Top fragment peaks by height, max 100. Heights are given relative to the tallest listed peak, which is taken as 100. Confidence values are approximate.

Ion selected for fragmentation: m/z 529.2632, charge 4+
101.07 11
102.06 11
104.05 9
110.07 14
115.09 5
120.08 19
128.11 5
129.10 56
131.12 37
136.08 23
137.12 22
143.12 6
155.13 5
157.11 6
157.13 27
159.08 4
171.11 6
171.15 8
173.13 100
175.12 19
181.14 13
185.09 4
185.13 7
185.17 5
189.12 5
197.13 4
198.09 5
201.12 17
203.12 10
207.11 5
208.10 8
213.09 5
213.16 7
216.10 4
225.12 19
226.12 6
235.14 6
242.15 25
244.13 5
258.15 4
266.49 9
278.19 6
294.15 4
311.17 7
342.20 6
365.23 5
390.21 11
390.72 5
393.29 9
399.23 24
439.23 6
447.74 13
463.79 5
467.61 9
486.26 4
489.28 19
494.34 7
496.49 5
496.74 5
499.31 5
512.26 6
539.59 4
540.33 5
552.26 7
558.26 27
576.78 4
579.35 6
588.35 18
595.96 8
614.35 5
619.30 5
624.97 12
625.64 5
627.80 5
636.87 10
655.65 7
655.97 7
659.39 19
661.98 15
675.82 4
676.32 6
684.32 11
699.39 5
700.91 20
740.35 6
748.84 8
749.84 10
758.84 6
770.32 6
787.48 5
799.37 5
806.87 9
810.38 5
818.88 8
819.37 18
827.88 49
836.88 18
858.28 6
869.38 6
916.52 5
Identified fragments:
ion	m/z
y1 +R	175.12
y5++	399.23
y5+++	266.49
y13++	836.88
y13+++	558.26
y14+++ +I	595.96
y15+++ +S	624.97
b2 +LQ	242.15
y1-H2O	157.11
y5-NH3++	390.72
y7-H2O++	512.26
y8-H2O++	576.78
y10-H2O++	684.32
y11-H2O++	748.84
y12-H2O++	799.37
y13-H2O++	827.88
b2-NH3	225.12
b3-H2O	311.17
internal SIG	258.15
Imm-Q	101.07
Imm-E	102.06
Imm-F	120.08
Imm-Y	136.08
Best match: LQSIGTENTEEN[Deamidated]RRFYR (prob. 75%) or LQSIGTEN[Deamidated]TEENRRFYR (prob. 10%)
Localization is not certain.
Organism: Homo sapiens | Measured neutral mass: 2113.024 Da

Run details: Sample origin: Homo sapiens. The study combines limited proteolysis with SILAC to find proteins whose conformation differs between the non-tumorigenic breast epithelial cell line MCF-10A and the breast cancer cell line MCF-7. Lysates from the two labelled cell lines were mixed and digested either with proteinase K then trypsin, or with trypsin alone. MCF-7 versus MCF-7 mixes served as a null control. The sample: strain: MCF-7; material: cell lysate; method: SILAC, Q Exactive; silac pair: MCF-7 vs MCF-7 control. Protease: trypsin. How were the ions fragmented? By HCD.